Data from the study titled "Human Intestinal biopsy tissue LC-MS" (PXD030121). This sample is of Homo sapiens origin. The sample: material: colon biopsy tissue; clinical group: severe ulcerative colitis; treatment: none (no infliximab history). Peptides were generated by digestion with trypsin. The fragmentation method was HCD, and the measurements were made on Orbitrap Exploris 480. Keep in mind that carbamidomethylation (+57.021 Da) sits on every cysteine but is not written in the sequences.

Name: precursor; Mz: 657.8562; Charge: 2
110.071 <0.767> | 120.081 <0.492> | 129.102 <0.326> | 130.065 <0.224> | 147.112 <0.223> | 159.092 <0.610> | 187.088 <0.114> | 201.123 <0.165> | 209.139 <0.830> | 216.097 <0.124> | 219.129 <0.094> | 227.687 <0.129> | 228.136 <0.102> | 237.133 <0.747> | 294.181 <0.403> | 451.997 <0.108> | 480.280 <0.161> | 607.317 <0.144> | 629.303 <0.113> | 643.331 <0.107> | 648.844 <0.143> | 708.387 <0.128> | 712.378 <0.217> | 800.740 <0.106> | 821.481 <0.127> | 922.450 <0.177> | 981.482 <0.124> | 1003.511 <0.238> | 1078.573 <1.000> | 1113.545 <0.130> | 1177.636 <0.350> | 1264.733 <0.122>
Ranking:
* HVEQLVESVFK (firm)
Precursor mass error: -0.1 ppm
Matched intensity: 71%
Backbone bonds with an ion: 8 of 10
Protein match: RAS guanyl-releasing protein 4 (RASGRP4, Q8TDF6)
Location: 466-476
Taxon: Homo sapiens
Order not shown by the fragments: E3-Q4, V6-E7
Annotated peaks:
1078.573: y9
209.139: a2
110.071: H immonium
237.133: b2
120.081: F immonium
294.181: y2
1177.636: y10
129.102: y1-H2O
1003.511: b9-H2O
147.112: y1
922.450: b8
480.280: y4
607.317: b5
648.844: p-H2O^2
708.387: y6
821.481: y7